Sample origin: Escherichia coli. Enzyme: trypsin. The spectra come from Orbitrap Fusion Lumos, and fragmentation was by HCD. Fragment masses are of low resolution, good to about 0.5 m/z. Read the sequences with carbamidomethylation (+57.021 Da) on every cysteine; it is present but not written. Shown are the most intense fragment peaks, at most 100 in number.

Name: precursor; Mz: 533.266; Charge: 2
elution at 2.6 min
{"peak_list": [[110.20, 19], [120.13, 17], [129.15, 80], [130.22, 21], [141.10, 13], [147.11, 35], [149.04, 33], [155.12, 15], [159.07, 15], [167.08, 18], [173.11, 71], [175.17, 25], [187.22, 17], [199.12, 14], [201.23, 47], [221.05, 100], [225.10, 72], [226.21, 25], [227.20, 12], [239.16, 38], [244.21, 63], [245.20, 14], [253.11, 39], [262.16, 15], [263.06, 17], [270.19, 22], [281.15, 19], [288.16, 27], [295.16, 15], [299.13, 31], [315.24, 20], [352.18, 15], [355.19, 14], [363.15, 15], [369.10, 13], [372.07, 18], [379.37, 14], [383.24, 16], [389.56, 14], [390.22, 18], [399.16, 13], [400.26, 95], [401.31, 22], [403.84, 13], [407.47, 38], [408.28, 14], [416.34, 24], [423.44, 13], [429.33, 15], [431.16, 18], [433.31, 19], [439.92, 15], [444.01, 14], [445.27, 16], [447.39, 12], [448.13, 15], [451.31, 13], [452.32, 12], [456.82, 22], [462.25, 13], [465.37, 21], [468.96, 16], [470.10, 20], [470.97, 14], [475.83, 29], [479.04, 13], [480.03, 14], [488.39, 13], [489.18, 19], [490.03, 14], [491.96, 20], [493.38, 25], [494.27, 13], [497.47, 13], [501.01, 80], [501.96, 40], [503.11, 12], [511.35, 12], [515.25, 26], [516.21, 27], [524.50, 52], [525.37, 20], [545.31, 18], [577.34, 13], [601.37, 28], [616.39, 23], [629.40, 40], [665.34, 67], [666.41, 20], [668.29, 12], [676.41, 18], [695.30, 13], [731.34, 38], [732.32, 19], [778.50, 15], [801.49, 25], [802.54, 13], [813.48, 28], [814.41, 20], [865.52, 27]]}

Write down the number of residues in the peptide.
Peptide length = 10 residues.

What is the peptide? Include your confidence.
  AESIGDAM(+15.99)KK	high, 99%

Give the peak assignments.
129.15	y1-H2O
147.11	y1
173.11	a2
201.23	b2
270.19	b3-H2O
288.16	b3
383.24	b4-H2O
493.38	y4
524.50	prec-H2O 2+
665.34	y6
666.41	y6 13C
778.50	y7
865.52	y8